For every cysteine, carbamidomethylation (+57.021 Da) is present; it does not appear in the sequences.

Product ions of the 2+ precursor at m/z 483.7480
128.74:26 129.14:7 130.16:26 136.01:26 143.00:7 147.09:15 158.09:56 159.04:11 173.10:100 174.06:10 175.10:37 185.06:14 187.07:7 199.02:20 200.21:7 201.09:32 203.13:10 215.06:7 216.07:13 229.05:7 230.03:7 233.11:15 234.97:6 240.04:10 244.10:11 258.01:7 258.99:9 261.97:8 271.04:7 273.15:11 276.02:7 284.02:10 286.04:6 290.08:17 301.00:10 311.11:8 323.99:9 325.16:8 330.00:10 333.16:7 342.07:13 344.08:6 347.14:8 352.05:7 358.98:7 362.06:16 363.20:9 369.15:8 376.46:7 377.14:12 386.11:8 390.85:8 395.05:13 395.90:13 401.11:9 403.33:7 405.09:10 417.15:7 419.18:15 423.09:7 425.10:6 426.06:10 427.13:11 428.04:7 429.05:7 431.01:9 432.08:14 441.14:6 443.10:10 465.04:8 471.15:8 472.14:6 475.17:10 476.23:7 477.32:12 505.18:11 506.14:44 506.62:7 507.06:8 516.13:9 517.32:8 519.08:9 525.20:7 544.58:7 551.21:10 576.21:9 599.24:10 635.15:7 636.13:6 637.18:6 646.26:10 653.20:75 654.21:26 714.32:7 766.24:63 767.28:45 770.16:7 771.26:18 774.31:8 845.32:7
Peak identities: 173.10 -> a(2); 175.10 -> y(1); 201.09 -> b(2); 290.08 -> y(2); 401.11 -> y(3)-H2O; 419.18 -> y(3); 506.14 -> y(4); 635.15 -> y(5)-H2O; 653.20 -> y(5); 654.21 -> y(5) 13C; 766.24 -> y(6); 774.31 -> b(7)-H2O
Candidate: SIIFSEDR (almost certain)
Molecular formula: C42H67N11O15; Theoretical neutral mass: 965.4818 Da; Error: -0.4 ppm; Matched intensity: 32%; Backbone bonds with an ion: 6 of 7; Protein's organism: Trichodesmium erythraeum; Observed mass: 965.481 Da

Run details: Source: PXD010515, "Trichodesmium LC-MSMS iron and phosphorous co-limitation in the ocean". The material is from Trichodesmium erythraeum IMS101. Recorded for this sample: strain: IMS101. The sample was digested using trypsin. The data come from Orbitrap Fusion. Expect fragment mass errors of up to 0.5 m/z.